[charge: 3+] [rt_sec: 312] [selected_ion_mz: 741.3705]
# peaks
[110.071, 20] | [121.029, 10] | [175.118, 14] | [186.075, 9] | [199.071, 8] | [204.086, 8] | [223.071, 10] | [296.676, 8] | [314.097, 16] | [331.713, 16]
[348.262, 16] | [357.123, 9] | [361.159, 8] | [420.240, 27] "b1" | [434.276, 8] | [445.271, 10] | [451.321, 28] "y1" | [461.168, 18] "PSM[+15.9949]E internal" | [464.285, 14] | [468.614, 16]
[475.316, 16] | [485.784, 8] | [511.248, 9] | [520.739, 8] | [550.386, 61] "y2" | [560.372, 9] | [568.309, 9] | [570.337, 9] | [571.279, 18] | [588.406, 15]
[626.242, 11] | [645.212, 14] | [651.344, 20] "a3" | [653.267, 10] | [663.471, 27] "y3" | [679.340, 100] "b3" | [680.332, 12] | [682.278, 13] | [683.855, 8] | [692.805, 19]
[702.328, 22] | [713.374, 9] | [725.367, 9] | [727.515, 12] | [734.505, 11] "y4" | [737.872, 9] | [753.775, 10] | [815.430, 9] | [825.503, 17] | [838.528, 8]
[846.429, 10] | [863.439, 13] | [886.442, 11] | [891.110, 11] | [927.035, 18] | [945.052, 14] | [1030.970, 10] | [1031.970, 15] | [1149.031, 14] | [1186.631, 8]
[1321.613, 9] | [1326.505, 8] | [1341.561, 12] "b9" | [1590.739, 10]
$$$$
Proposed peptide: [+304.2071]-DMQPSM[+15.9949]ESDM[+15.9949]ALVK[+304.2071]
Conf.: confident
Alternative assignments: none found
Theoretical neutral mass: 2221.0926 Da | Mass error: -1.3 ppm | Matched intensity: 32% | Cleavages seen: 7 of 13 | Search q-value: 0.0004 | Taxon: Homo sapiens | Measured neutral mass: 2221.090 Da

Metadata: Material from Homo sapiens was analysed. Sample conditions: run type: fraction series; material: spinal cord tissue; extract: high-pH reversed-phase peptide fraction; fraction: 55. Protease for the digest: trypsin. Instrument: Orbitrap Astral, HCD.